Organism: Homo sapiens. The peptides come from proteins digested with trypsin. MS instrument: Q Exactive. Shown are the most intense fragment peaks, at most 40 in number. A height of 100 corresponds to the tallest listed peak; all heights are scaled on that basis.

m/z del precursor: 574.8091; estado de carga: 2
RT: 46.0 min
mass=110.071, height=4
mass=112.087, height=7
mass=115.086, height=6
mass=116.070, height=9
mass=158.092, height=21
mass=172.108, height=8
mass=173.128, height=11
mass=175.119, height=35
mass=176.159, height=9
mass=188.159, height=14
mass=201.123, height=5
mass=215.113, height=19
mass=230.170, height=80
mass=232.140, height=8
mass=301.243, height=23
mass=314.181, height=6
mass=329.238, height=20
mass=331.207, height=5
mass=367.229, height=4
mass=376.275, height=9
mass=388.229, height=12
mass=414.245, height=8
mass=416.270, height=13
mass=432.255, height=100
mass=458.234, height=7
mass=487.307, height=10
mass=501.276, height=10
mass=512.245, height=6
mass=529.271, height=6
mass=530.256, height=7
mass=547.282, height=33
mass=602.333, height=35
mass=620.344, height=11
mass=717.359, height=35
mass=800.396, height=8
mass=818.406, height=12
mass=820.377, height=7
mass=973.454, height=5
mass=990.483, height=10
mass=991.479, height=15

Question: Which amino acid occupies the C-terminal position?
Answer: The residue is arginine (R).

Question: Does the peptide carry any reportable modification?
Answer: Yes (a TMT 6/10/11-plex tag on the N-terminus and deamidation on N5).

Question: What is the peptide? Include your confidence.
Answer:
  [TMT6plex]-VSADN[Deamidated]TVGR	0.99

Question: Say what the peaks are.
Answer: 112.087 (Imm-R-NH3) | 158.092 (y1-NH3) | 173.128 (int TV-CO) | 175.119 (y1) | 201.123 (int TV) | 215.113 (y2-NH3) | 230.170 (cleaved tag) | 232.140 (y2) | 301.243 (a1) | 314.181 (y3-NH3) | 329.238 (b1) | 331.207 (y3) | 414.245 (y4-H2O) | 416.270 (b2) | 432.255 (y4) | 487.307 (b3) | 529.271 (y5-H2O) | 530.256 (y5-NH3) | 547.282 (y5) | 602.333 (b4) | 717.359 (b5) | 800.396 (b6-H2O) | 818.406 (b6) | 820.377 (y8)

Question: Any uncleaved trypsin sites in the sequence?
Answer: None.

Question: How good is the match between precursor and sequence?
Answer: Using the theoretical m/z of 574.8091, one obtains an error of 0.0 ppm.